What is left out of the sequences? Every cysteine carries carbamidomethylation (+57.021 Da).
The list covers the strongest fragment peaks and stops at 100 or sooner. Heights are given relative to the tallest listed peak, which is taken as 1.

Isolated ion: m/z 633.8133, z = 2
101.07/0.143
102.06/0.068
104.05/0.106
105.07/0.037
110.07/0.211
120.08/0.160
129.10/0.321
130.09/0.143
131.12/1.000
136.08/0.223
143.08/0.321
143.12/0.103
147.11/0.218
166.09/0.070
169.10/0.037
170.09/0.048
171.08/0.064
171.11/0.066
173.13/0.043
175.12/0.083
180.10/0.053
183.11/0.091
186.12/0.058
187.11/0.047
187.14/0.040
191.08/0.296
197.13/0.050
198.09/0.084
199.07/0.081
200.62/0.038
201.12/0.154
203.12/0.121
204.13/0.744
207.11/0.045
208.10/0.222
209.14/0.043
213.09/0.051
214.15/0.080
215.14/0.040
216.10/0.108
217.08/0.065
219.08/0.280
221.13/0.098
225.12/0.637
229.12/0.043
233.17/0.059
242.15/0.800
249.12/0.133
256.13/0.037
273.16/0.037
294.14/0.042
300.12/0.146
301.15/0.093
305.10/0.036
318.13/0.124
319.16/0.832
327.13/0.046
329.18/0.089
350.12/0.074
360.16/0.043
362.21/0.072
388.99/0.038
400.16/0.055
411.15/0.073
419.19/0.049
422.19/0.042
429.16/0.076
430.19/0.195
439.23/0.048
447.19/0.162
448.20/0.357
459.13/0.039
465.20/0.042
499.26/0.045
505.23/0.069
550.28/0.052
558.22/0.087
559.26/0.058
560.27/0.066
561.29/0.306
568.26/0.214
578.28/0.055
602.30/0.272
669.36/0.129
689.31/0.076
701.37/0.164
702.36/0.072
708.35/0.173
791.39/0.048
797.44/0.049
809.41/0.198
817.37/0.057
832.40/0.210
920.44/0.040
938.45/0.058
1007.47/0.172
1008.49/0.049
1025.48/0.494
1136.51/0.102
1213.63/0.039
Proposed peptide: IQSETFLEDGK [strong, 85%]; else IQSETFIEDGK [very weak, 10%]
I/L variants: identical fragment masses.
Modifications: none
Chemical formula: C55H87N13O21
Error: -1.5 ppm
Share of listed intensity explained: 55%
Order not shown by the fragments: I1-Q2
Fragment ions (top candidate):
319.16	y3
242.15	b2
204.13	y2
225.12	b2-NH3
1025.48	y9
448.20	y4
129.10	y1-H2O
561.29	y5
147.11	y1
568.26	y10-H2O++
809.41	y7
430.19	y4-H2O
708.35	y6
1007.47	y9-H2O
120.08	imm(F)
300.12	int(SET-H2O)
130.09	y1-NH3
101.07	imm(Q)
249.12	int(TF)
318.13	int(SET)
216.10	int(QS)
1136.51	y10-NH3
221.13	int(TF-CO)
301.15	y3-H2O
329.18	b3
198.09	int(QS-H2O)
199.07	int(SE-H2O)
214.15	a2
689.31	b6-NH3
362.21	int(TFL)
505.23	int(FLED)
102.06	imm(E)
217.08	int(SE)
186.12	y2-H2O
938.45	y8
791.39	y7-H2O
187.11	y2-NH3
465.20	int(SETF)
920.44	y8-H2O

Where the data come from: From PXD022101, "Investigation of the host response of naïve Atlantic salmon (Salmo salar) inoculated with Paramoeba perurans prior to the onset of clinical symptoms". Taxon: Salmo salar. Conditions of this sample: material: blood serum. The enzyme used for digestion was trypsin. Fragmentation was carried out by HCD, with Q Exactive as the instrument.